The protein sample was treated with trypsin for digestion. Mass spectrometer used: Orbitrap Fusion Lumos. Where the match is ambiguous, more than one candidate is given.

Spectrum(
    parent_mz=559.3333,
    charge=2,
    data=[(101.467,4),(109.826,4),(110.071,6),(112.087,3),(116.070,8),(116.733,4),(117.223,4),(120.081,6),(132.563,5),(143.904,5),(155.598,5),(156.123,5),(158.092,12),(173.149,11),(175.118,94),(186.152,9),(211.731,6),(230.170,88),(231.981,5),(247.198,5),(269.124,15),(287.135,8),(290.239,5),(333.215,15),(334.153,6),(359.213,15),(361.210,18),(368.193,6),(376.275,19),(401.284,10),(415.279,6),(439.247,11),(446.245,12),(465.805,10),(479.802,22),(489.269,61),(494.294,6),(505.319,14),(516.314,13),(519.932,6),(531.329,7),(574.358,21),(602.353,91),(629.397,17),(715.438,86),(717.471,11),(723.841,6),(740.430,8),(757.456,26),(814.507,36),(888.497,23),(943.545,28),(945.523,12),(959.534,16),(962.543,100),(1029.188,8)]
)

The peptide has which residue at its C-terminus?
R (arginine).

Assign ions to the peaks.
175.118 is y1, 602.353 is b3, 230.170 is tag ion, 715.438 is b4, 489.269 is b2, 814.507 is b5, 943.545 is b6, 757.456 is y6, 574.358 is a3, 361.210 is b1, 629.397 is y5, 333.215 is a1, 516.314 is y4, 158.092 is y1-NH3, 287.135 is y2-NH3, 740.430 is y6-NH3, 112.087 is imm(R-NH3)

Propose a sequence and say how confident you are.
- [+229.1629]-MQILVER (near certain, 99%)

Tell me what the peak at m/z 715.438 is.
m/z 715.438 is due to b4, that is, the first 4 residues (MQIL), charge 1+.